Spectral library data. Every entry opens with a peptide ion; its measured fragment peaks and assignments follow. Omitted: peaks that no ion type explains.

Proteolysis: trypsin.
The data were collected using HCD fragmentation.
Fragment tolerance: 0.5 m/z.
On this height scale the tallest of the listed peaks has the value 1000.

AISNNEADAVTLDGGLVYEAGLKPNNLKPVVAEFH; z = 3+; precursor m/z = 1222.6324
798.38 / 1000 (y7) | 1364.53 / 446 (y12) | 156.09 / 412 (y1) | 1063.50 / 318 (y19 2+) | 602.20 / 305 (y5)
799.33 / 303 (y7 iso1) | 1176.69 / 262 (y22 2+) | 302.98 / 259 (y2) | 503.07 / 243 (y4) | 1341.13 / 227 (y25 2+)
244.14 / 223 (a3) | 1492.78 / 207 (y13) | 612.17 / 199 (b6-NH3) | 432.09 / 177 (y3) | 1391.07 / 176 (y26 2+)
1234.04 / 174 (y23 2+) | 1148.03 / 171 (y21 2+) | 577.22 / 166 (y10 2+) | 272.03 / 164 (b3) | 1733.87 / 163 (y16)
369.10 / 160 (b4-NH3) | 926.43 / 160 (y8) | 185.22 / 152 (b2) | 611.17 / 136 (b6-H2O) | 1734.98 / 136 (y16 iso1)
Confidence: 0.99